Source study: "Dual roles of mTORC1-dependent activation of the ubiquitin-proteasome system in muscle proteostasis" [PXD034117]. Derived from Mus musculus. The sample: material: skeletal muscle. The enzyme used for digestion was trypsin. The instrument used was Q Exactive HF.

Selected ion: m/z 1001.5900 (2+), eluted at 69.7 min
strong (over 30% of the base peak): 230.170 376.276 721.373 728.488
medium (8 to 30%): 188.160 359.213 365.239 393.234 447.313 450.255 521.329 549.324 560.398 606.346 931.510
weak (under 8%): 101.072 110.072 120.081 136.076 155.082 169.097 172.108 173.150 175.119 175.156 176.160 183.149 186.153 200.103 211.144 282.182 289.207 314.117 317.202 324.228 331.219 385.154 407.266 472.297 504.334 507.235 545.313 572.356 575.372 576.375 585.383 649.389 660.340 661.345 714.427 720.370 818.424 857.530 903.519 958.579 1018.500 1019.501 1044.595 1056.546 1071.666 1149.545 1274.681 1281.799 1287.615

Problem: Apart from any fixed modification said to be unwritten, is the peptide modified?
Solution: Yes. Mods: a TMT 6/10/11-plex tag on the N-terminus and a TMT 6/10/11-plex tag on K15.

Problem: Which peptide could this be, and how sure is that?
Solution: (+229.16)-YGVGDPILTEPAIAK(+229.16)
Confidence: high

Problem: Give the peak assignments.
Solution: 136.076 = imm Y, 169.097 = internal-PA, 183.149 = internal-PI-CO, 211.144 = internal-PI, 230.170 = intact tag, 282.182 = internal-PAI, 324.228 = internal-PIL, 365.239 = a1, 376.276 = y1, 393.234 = b1, 447.313 = y2, 450.255 = b2, 521.329 = a3, 549.324 = b3, 560.398 = y3, 606.346 = b4, 721.373 = b5, 728.488 = y5, 818.424 = b6, 857.530 = y6, 903.519 = a7, 931.510 = b7, 958.579 = y7, 1044.595 = b8, 1071.666 = y8, 1274.681 = b10, 1281.799 = y10

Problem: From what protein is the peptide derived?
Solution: Titin (Ttn, A2ASS6), residues 21257 to 21271.

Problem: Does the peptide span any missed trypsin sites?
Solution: None present.